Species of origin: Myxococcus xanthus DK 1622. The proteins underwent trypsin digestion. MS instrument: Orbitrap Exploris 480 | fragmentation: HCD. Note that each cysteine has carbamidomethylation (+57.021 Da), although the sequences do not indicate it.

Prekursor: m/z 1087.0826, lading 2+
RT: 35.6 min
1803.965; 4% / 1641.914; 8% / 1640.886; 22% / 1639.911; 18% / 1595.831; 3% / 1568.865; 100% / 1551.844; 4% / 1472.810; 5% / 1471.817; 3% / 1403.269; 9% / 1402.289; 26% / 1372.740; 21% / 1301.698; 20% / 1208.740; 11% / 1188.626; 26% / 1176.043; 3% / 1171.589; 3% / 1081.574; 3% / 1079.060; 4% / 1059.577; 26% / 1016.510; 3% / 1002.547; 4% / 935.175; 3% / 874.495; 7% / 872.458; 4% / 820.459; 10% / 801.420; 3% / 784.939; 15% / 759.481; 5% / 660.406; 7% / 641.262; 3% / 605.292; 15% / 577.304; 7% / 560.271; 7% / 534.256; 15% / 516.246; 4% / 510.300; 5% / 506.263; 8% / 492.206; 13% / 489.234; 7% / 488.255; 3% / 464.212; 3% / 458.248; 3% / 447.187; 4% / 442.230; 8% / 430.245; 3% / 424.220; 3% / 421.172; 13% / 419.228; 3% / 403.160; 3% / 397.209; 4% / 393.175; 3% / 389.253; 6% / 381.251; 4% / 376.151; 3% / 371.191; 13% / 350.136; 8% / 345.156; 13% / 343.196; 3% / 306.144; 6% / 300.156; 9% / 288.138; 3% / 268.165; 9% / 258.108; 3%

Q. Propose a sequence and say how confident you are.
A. LADAYAPVAIEGQDVSALLTR - confident, 99%

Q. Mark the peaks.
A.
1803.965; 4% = n/a / 1641.914; 8% = n/a / 1640.886; 22% = n/a / 1639.911; 18% = y16 / 1595.831; 3% = n/a / 1568.865; 100% = y15 / 1551.844; 4% = y15-NH3 / 1472.810; 5% = y14 iso1 / 1471.817; 3% = y14 / 1403.269; 9% = n/a / 1402.289; 26% = n/a / 1372.740; 21% = y13 / 1301.698; 20% = y12 / 1208.740; 11% = n/a / 1188.626; 26% = y11 / 1176.043; 3% = n/a / 1171.589; 3% = b12 / 1081.574; 3% = n/a / 1079.060; 4% = n/a / 1059.577; 26% = y10 / 1016.510; 3% = n/a / 1002.547; 4% = y9 / 935.175; 3% = n/a / 874.495; 7% = y8 / 872.458; 4% = b9 / 820.459; 10% = y16^2+ / 801.420; 3% = b8 / 784.939; 15% = y15^2+ / 759.481; 5% = y7 / 660.406; 7% = y6 / 641.262; 3% = n/a / 605.292; 15% = b6 / 577.304; 7% = n/a / 560.271; 7% = n/a / 534.256; 15% = b5 / 516.246; 4% = b5-H2O / 510.300; 5% = n/a / 506.263; 8% = a5 / 492.206; 13% = n/a / 489.234; 7% = n/a / 488.255; 3% = n/a / 464.212; 3% = n/a / 458.248; 3% = n/a / 447.187; 4% = n/a / 442.230; 8% = n/a / 430.245; 3% = n/a / 424.220; 3% = n/a / 421.172; 13% = ADAY internal / 419.228; 3% = n/a / 403.160; 3% = n/a / 397.209; 4% = n/a / 393.175; 3% = n/a / 389.253; 6% = y3 / 381.251; 4% = PVAI internal / 376.151; 3% = n/a / 371.191; 13% = b4 / 350.136; 8% = DAY internal / 345.156; 13% = n/a / 343.196; 3% = a4 / 306.144; 6% = AYA internal / 300.156; 9% = b3 / 288.138; 3% = n/a / 268.165; 9% = APV internal / 258.108; 3% = ADA internal

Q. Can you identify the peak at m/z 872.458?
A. m/z 872.458 is labelled b9, which refers to the first 9 residues (LADAYAPVA), charge 1+.

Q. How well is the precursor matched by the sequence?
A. Calculated m/z 1087.0786 implies an error of +3.7 ppm.